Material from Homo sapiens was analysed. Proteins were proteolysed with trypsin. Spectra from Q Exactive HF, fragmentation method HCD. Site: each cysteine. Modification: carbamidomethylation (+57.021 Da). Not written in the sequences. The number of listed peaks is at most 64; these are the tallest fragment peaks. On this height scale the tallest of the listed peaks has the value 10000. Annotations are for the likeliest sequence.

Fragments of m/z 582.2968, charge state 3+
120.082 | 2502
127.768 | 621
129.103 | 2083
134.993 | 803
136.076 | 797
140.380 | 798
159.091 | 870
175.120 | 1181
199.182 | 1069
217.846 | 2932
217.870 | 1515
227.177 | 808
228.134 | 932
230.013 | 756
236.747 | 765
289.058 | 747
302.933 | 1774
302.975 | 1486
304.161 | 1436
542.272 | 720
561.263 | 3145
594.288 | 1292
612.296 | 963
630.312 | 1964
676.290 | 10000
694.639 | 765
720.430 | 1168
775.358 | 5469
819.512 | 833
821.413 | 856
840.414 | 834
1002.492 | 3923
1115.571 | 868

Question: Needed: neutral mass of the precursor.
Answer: Subtract 1.00728 from the m/z and multiply the result by 3: 1743.869 Da.

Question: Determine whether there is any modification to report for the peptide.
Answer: None to report.

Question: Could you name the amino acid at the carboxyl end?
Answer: Arginine, symbol R.

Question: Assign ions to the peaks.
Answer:
| m/z | ion |
|---|---|
| 175.12 | y1 |
| 304.16 | y2 |
| 561.26 | y4 |
| 676.29 | y5 |
| 775.36 | y6 |
| 1002.49 | y8 |
| 1115.57 | y9 |
| 630.31 | b6 |
| 612.30 | b6-H2O |
| 840.41 | b8-NH3 |
| 199.18 | internal LL-CO |
| 227.18 | internal LL |
| 228.13 | internal NL |

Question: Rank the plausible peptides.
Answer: ATTENLLNLVDQEER
Match probability: 0.99
Close rivals: none in contention

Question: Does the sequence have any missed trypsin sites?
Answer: Zero missed sites.

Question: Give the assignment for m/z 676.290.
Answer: The signal at m/z 676.290 is annotated y5: the last 5 residues (DQEER), charge 1+.